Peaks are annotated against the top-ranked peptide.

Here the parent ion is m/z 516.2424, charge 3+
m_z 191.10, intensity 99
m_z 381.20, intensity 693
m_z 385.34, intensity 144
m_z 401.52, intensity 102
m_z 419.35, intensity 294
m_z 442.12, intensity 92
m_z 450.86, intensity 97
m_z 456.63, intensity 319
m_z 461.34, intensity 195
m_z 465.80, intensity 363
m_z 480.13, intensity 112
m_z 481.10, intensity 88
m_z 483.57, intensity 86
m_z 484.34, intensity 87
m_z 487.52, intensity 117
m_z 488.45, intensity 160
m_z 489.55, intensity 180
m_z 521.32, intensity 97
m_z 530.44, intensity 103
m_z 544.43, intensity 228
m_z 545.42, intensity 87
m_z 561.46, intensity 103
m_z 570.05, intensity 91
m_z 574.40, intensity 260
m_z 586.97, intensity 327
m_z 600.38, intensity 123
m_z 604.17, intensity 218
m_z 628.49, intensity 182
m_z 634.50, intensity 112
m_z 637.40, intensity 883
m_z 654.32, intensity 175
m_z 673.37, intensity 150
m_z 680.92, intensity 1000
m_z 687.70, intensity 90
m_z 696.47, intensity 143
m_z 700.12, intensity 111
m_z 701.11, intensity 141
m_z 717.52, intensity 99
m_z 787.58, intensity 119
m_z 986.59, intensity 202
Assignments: 381.20 y4, 544.43 y5 +Y, 673.37 y6 +E, 401.52 y7^2+ +K, 465.80 y8^2+ +E, 530.44 y9^2+ +E, 586.97 y10^2+ +L, 637.40 y11^2+ +T, 680.92 y12^2+ +S, 488.45 b4, 696.47 b12^2+, 545.42 y5 13C
Matches:
  WSTLEEKEYPGAH	99%
Modifications: none
Elemental formula: C70H99N17O23
Calculated monoisotopic mass: 1545.7100 Da
Mass error: -3.0 ppm
Bonds covered: 10 of 12
Peptide ends: one end was not made by the enzyme

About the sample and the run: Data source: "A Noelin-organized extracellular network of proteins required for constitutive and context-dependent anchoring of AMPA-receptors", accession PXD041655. Species in the dataset: Mus musculus and Rattus norvegicus. The sample: method: Orbitrap Elite, nanoLC-MS/MS, CID top-10, positive; genotype: wild type; treatment: affinity purification with anti-GluA1-4 antibody mix. Protease for the digest: trypsin. Fragmentation = CID. Fragment masses are of low resolution, good to about 0.5 m/z.